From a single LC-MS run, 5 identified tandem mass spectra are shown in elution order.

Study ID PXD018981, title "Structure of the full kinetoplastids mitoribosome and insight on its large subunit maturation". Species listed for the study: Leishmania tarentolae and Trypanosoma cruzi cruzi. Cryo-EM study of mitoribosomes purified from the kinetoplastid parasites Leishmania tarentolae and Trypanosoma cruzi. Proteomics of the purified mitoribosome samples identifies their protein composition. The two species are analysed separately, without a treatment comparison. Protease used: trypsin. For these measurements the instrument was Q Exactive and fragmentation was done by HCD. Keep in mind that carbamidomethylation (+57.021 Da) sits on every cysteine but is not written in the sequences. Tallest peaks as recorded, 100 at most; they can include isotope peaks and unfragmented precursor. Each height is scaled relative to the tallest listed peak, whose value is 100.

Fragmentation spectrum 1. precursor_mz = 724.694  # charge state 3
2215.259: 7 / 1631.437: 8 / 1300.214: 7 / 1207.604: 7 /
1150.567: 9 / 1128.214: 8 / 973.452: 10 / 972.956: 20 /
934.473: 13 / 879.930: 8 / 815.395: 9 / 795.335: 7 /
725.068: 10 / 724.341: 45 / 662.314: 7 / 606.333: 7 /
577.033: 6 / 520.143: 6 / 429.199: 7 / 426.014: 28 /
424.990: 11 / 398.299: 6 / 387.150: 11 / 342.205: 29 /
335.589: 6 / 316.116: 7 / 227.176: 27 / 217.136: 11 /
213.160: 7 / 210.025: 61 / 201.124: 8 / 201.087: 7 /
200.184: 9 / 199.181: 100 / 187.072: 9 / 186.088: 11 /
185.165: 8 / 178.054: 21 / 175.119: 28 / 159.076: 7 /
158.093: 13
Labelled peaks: 175.119 [y1]; 1150.567 [y9]; 815.395 [y14 2+]; 879.930 [y15 2+]; 972.956 [y17 2+]; 227.176 [b2]; 342.205 [b3]; 158.093 [y1-NH3]; 199.181 [a2]; 159.076 [internal SA]; 187.072 [internal DA]; 201.087 [internal AE]; 316.116 [internal DAE]; 387.150 [internal DAEA]; 429.199 [internal IDAE]; 200.184 [a2 13C]; 973.452 [y17 2+ 13C]
First choice: LIDAEAVHGDEQAFWSARR isolated at M+1
Estimated probability: 90%
PTMs: none | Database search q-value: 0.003 | Taxon: Leishmania tarentolae | Observed mass: 2171.060 Da (M+1 peak)

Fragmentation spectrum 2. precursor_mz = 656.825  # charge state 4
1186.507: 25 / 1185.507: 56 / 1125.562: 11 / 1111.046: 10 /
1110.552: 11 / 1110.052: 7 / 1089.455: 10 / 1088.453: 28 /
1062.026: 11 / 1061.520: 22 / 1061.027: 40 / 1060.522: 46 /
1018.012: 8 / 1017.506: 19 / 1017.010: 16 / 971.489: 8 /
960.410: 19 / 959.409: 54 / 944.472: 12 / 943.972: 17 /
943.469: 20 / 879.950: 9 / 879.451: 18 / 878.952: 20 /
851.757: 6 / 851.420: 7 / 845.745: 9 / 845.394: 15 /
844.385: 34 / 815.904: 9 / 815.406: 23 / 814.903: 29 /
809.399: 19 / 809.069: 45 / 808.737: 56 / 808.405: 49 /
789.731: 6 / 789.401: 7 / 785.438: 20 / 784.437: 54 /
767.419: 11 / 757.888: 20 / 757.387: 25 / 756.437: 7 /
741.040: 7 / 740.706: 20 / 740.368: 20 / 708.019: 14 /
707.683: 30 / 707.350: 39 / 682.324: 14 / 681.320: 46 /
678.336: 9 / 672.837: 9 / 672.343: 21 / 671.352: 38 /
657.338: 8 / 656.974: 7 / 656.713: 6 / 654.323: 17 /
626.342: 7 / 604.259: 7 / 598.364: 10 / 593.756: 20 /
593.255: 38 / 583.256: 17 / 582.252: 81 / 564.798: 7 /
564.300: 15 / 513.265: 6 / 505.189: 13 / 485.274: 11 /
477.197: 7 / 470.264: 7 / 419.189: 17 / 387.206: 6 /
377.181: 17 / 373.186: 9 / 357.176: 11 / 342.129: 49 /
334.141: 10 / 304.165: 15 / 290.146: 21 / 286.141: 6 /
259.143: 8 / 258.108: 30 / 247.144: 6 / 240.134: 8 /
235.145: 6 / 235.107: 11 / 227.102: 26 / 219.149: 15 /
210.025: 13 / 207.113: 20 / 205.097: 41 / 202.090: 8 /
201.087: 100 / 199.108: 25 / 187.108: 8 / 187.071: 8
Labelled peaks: 971.489 [y7]; 564.300 [y8 2+]; 672.343 [y10 2+]; 757.387 [y12 2+]; 814.903 [y13 2+]; 878.952 [y14 2+]; 943.469 [y15 2+]; 1017.010 [y16 2+]; 678.336 [y16 3+]; 1060.522 [y17 2+]; 707.350 [y17 3+]; 1110.052 [y18 2+]; 740.368 [y18 3+]; 789.401 [y19 3+]; 808.405 [y20 3+]; 851.420 [y21 3+]; 201.087 [b2]; 258.108 [b3]; 259.143 [y2-NH3]; 1110.552 [y8-NH3]; 286.141 [internal DAV]; 304.165 [internal GFV]; 334.141 [internal EGF]; 373.186 [internal TDR]; 202.090 [b2 13C]; 564.798 [y8 2+ 13C]; 707.683 [y17 3+ 13C]; 708.019 [y17 3+ 13C2]; 740.706 [y18 3+ 13C]; 741.040 [y18 3+ 13C2]; 757.888 [y12 2+ 13C]; 789.731 [y19 3+ 13C]; 808.737 [y20 3+ 13C]; 809.069 [y20 3+ 13C2]; 809.399 [y20 3+ 13C3]; 815.406 [y13 2+ 13C]; 815.904 [y13 2+ 13C2]; 851.757 [y21 3+ 13C]; 879.451 [y14 2+ 13C]; 879.950 [y14 2+ 13C2]; 943.972 [y15 2+ 13C]; 944.472 [y15 2+ 13C2]; 1017.506 [y16 2+ 13C]; 1018.012 [y16 2+ 13C2]; 1061.027 [y17 2+ 13C]; 1061.520 [y17 2+ 13C2]; 1062.026 [y17 2+ 13C3]
First choice: AEGFVSFEKDAVTDRWVCHLTR isolated at M+1
Estimated probability: 99%
PTMs: only the fixed ones | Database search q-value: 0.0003 | Taxon: Leishmania tarentolae | Observed mass: 2623.271 Da (M+1 peak)

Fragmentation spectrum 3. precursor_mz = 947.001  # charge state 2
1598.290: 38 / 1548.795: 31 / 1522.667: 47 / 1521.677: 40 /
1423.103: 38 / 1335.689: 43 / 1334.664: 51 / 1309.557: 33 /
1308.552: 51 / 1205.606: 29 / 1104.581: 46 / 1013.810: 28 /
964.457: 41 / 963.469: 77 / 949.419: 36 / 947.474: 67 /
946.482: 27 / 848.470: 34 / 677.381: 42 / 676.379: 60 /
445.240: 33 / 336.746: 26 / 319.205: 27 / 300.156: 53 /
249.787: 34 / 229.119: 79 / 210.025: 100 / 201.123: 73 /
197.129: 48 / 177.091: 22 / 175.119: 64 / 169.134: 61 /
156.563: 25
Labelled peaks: 175.119 [y1]; 676.379 [y6]; 848.470 [y8]; 1104.581 [y10]; 1205.606 [y11]; 1334.664 [y12]; 1548.795 [y14]; 197.129 [b2]; 445.240 [b4]; 169.134 [a2]; 677.381 [y6 13C]
First choice: VPFTLETQQTAPFSAVR isolated at M+1
Estimated probability: 99%
PTMs: none | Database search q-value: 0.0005 | Taxon: Leishmania tarentolae | Observed mass: 1891.987 Da (M+1 peak)

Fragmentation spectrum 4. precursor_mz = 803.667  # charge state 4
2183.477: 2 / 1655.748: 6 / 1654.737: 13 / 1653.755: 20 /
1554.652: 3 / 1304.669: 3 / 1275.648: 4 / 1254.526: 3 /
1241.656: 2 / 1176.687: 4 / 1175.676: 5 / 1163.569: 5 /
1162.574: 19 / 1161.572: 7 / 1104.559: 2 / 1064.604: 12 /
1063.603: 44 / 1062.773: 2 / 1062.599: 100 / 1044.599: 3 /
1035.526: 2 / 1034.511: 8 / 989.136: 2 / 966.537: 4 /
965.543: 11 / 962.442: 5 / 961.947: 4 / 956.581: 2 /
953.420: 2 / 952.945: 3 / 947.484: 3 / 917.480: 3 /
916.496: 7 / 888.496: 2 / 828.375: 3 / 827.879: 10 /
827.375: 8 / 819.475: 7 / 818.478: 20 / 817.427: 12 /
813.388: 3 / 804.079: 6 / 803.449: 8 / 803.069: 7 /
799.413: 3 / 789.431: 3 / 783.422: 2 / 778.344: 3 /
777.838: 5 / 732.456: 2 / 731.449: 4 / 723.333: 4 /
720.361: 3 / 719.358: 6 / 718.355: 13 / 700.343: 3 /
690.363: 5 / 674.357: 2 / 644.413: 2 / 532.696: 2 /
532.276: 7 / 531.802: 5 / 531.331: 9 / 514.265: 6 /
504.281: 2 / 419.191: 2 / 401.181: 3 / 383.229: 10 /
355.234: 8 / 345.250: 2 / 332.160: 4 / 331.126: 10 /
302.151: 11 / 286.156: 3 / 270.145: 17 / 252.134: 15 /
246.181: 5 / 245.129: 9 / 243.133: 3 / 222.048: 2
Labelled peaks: 246.181 [y2]; 345.250 [y3]; 531.331 [y4]; 644.413 [y5]; 731.449 [y6]; 818.478 [y7]; 965.543 [y8]; 1062.599 [y9]; 531.802 [y9 2+]; 1175.676 [y10]; 1254.526 [b13]; 777.838 [b17 2+]; 1653.755 [b18]; 827.375 [b18 2+]; 961.947 [b21 2+]; 1044.599 [y9-H2O]; 952.945 [b21-H2O 2+]; 245.129 [internal PF]; 252.134 [internal PTA-H2O]; 270.145 [internal PTA]; 286.156 [internal WV]; 332.160 [internal PFS]; 383.229 [internal PTAI]; 419.191 [internal PFSS]; 532.276 [internal PFSSL]; 718.355 [internal PFSSLW]; 719.358 [internal PFSSLW 13C]; 720.361 [internal PFSSLW 13C2]; 732.456 [y6 13C]; 778.344 [b17 2+ 13C]; 819.475 [y7 13C]; 827.879 [b18 2+ 13C]; 828.375 [b18 2+ 13C2]; 962.442 [b21 2+ 13C]; 1063.603 [y9 13C]; 1064.604 [y9 13C2]; 1176.687 [y10 13C]
First choice: ASSSTTSATHDAHGATAVPTAIIPFSSLWVVK isolated at M+1
Estimated probability: 90%
PTMs: none | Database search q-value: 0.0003 | Taxon: Leishmania tarentolae | Observed mass: 3210.639 Da (M+1 peak)

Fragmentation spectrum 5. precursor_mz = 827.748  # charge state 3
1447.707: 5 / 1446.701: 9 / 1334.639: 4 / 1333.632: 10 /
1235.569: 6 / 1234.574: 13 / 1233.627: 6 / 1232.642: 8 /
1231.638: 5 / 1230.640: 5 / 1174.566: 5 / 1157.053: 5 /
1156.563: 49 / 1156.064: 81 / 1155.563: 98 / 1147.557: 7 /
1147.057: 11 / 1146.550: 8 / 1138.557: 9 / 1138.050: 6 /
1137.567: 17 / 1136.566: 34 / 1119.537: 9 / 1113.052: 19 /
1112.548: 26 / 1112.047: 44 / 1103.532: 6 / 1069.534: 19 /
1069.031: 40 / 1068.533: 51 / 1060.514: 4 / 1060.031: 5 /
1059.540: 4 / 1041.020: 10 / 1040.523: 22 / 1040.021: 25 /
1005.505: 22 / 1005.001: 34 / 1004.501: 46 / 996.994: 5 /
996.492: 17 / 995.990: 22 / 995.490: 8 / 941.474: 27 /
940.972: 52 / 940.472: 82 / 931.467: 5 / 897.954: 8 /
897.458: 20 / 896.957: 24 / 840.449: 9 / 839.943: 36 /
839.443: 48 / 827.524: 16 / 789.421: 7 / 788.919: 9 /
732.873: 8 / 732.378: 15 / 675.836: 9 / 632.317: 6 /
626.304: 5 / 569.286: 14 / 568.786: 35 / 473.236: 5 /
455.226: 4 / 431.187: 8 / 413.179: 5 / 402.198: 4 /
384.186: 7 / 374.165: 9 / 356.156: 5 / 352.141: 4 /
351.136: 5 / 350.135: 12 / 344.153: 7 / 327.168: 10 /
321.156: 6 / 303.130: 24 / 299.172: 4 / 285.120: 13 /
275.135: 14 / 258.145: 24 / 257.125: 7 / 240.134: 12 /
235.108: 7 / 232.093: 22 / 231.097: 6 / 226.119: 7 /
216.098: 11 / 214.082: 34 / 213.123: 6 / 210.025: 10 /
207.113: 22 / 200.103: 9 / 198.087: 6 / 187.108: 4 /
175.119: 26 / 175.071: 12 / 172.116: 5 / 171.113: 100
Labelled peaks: 175.119 [y1]; 632.317 [y4]; 1136.566 [y8]; 568.786 [y8 2+]; 626.304 [y9 2+]; 675.836 [y10 2+]; 732.378 [y11 2+]; 788.919 [y12 2+]; 839.443 [y13 2+]; 896.957 [y14 2+]; 940.472 [y15 2+]; 1004.501 [y16 2+]; 1040.021 [y17 2+]; 1068.533 [y18 2+]; 1112.047 [y19 2+]; 1155.563 [y20 2+]; 171.113 [b2]; 258.145 [b3]; 402.198 [b5]; 473.236 [b6]; 321.156 [y2-NH3]; 1119.537 [y8-NH3]; 1234.574 [y9-NH3]; 1333.632 [y10-NH3]; 931.467 [y15-H2O 2+]; 995.490 [y16-H2O 2+]; 995.990 [y16-NH3 2+]; 1103.532 [y19-NH3 2+]; 1146.550 [y20-H2O 2+]; 240.134 [b3-H2O]; 327.168 [b4-H2O]; 384.186 [b5-H2O]; 455.226 [b6-H2O]; 175.071 [internal SS]; 187.108 [internal VS]; 198.087 [internal QS-H2O]; 200.103 [internal AQ]; 207.113 [internal SF-CO]; 214.082 [internal SSG-H2O]; 216.098 [internal QS]; 232.093 [internal SSG]; 235.108 [internal SF]; 257.125 [internal GAQ]; 303.130 [internal SSGA]; 350.135 [internal DSF]; 172.116 [b2 13C]; 351.136 [internal DSF 13C]; 569.286 [y8 2+ 13C]; 789.421 [y12 2+ 13C]; 839.943 [y13 2+ 13C]; 840.449 [y13 2+ 13C2]; 897.458 [y14 2+ 13C]; 897.954 [y14 2+ 13C2]; 940.972 [y15 2+ 13C]; 941.474 [y15 2+ 13C2]; 996.492 [y16-NH3 2+ 13C]; 996.994 [y16-NH3 2+ 13C2]; 1005.001 [y16 2+ 13C]; 1005.505 [y16 2+ 13C2]; 1040.523 [y17 2+ 13C]; 1041.020 [y17 2+ 13C2]; 1069.031 [y18 2+ 13C]; 1069.534 [y18 2+ 13C2]; 1112.548 [y19 2+ 13C]; 1113.052 [y19 2+ 13C2]; 1137.567 [y8 13C]; 1147.057 [y20-H2O 2+ 13C]; 1147.557 [y20-H2O 2+ 13C2]; 1156.064 [y20 2+ 13C]; 1156.563 [y20 2+ 13C2]; 1235.569 [y9-NH3 13C]; 1334.639 [y10-NH3 13C]
First choice: AVSSGAQSDTLLVDSFNRFFYR isolated at M+1
Estimated probability: 99%
PTMs: none | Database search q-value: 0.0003 | Taxon: Leishmania tarentolae | Observed mass: 2480.222 Da (M+1 peak)